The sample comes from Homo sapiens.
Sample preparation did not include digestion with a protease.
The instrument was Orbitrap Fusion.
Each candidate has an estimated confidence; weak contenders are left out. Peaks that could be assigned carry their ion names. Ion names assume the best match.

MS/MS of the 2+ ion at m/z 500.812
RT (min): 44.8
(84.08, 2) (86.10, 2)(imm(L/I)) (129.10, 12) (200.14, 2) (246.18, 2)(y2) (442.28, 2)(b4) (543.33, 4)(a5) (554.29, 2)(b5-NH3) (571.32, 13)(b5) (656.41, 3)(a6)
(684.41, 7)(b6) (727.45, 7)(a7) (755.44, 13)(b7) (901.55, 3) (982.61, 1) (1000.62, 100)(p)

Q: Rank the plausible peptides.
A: RTLAEIAKV
Conf.: 99%

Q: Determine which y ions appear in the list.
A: y2.

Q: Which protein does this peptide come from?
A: Non-POU domain-containing octamer-binding protein (NONO, Q15233), residues 119 to 127.